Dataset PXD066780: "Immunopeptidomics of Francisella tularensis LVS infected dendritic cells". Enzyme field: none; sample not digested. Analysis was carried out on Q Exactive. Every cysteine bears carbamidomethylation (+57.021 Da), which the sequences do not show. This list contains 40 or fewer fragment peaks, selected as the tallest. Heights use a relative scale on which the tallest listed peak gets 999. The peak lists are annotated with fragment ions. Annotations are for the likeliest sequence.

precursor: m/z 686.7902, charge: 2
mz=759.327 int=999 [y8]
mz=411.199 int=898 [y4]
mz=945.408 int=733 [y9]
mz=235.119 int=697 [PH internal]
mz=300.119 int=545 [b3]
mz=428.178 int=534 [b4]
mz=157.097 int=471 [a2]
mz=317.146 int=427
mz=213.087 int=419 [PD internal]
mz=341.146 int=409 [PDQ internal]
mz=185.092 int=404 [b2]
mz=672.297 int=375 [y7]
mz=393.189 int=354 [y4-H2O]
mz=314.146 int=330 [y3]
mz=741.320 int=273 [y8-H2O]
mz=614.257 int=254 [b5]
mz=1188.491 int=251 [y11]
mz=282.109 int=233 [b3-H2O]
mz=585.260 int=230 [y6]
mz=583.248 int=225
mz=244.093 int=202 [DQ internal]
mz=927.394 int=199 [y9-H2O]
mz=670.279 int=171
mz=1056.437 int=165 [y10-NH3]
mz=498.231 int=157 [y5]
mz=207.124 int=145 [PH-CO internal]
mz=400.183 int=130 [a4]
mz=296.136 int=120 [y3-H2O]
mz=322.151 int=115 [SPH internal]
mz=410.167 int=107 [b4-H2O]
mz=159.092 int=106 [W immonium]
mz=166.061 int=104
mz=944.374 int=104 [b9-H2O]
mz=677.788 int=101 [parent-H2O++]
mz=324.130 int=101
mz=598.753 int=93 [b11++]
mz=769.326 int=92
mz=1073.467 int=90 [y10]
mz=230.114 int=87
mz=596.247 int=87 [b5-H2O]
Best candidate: SPDQWSSSSPHSA (almost certain, 99%)
Calculated monoisotopic mass: 1371.5691 Da; Organism: Mus musculus; Residues whose order the peaks leave open: S1-P2, S12-A13